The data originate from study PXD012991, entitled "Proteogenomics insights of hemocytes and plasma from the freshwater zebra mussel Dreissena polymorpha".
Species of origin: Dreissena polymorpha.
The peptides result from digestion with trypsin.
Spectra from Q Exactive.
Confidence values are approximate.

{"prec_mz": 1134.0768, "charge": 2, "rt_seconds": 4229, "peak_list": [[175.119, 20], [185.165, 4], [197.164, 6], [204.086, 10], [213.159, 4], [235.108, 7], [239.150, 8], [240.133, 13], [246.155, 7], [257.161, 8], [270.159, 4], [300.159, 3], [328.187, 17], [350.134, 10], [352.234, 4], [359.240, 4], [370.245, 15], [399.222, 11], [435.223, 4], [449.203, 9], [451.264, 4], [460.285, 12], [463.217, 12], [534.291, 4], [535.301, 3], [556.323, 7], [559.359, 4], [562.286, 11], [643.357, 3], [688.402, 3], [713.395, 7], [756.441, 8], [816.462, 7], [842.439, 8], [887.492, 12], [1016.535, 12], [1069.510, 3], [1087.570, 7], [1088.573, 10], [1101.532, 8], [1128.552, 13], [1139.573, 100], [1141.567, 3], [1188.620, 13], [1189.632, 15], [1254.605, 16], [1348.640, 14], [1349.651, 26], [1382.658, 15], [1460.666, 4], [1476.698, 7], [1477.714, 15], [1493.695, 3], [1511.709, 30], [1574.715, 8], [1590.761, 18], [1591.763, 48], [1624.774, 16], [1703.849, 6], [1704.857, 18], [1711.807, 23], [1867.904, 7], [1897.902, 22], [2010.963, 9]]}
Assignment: KQIWSIEQDPAEEYVYIR
Confidence: high
Other contenders: none found
Molecular formula: C104H155N25O32
Theoretical neutral mass: 2266.1270 Da
Bond coverage: 12 of 17
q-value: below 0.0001
From protein: Fascin (DPMN_023724, A0A9D4LMM8)
Residues: 47-64
Taxon: Dreissena polymorpha
Observed mass: 2266.139 Da
Order taken from the database: K1-Q2, P10-E12, Y14-V15, Y16-I17
Ion assignments:
| m/z | ion |
|---|---|
| 175.119 | y1 |
| 239.150 | b2-18 |
| 240.133 | b2-17 |
| 257.161 | b2 |
| 352.234 | b3-18 |
| 370.245 | b3 |
| 451.264 | y3 |
| 556.323 | b4 |
| 643.357 | b5 |
| 713.395 | y5 |
| 756.441 | b6 |
| 842.439 | y6 |
| 1128.552 | b9 |
| 1139.573 | y9 |
| 1254.605 | y10 |
| 1382.658 | y11 |
| 1493.695 | y12-18 |
| 1511.709 | y12 |
| 1624.774 | y13 |
| 1711.807 | y14 |
| 1897.902 | y15 |
| 2010.963 | y16 |
Apparently also in the isolation window: VLDAYINQC(cam)TAEAQEVTLAR (2+), giving b2 213.159, y2 246.155, b3 328.187, y3 359.240, b4 399.222, y4 460.285, y5 559.359, b5 562.286, y6 688.402, y7 816.462, y8 887.492, y9 1016.535, y10 1087.570, y11 1188.620, y14 1590.761, y15 1703.849